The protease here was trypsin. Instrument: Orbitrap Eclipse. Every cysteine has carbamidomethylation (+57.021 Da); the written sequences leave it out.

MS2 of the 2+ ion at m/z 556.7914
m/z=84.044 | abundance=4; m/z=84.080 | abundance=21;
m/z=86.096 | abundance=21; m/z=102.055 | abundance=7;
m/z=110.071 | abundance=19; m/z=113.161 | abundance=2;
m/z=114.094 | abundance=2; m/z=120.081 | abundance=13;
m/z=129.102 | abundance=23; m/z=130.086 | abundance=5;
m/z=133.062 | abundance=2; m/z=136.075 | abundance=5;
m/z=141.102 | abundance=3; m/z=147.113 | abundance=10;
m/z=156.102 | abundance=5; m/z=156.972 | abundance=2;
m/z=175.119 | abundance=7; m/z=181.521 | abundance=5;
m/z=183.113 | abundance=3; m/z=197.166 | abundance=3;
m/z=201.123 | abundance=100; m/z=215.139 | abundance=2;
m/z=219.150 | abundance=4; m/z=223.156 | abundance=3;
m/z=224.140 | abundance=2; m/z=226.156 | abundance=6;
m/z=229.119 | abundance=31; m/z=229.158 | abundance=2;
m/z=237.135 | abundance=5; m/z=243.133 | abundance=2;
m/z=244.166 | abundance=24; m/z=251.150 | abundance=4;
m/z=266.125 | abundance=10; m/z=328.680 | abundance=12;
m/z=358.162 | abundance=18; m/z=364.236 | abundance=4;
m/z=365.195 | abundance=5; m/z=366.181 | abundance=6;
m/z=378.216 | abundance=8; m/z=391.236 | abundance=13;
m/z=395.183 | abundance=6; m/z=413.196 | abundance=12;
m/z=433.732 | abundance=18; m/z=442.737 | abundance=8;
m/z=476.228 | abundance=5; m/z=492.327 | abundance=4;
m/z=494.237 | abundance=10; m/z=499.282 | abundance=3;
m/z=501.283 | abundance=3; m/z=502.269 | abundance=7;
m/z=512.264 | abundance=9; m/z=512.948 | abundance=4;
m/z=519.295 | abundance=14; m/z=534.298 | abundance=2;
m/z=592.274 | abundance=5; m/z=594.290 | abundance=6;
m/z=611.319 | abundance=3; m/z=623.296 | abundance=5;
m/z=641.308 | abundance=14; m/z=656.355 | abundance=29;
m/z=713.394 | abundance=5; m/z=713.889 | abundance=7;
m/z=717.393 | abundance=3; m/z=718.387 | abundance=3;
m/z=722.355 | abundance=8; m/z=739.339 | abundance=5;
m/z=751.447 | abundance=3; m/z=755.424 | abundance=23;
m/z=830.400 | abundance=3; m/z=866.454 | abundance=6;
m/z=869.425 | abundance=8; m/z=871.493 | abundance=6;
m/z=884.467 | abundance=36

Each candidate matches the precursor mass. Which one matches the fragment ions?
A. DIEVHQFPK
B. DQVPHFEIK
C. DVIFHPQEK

Select A (DIEVHQFPK). Totals of matched b and y ions: 16 for A, 2 for B and 2 for C.

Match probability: 99%
Peak annotations:
a2: 201.123
y7: 884.467
b2: 229.119
y5: 656.355
y2: 244.166
y1-18: 129.102
y6: 755.424
Imm-K-17: 84.080
Imm-L/I: 86.096
Imm-H: 110.071
y7-18^2: 433.732
b3: 358.162
y4: 519.295
y3: 391.236
Imm-F: 120.081
y5^2: 328.680
int(HQF): 413.196
int(HQ): 266.125
int(EVHQ): 494.237
y1: 147.113
int(VHQF): 512.264
b6: 722.355
b7: 869.425
y6^2: 378.216
y7^2: 442.737
y4-17: 502.269
Imm-E: 102.055
y2-18: 226.156
y7-18: 866.454
int(EVH): 366.181
b5: 594.290
int(VH): 237.135
int(VHQ): 365.195
y1-17: 130.086
Imm-E-18: 84.044
y8^2: 499.282
y4-18: 501.283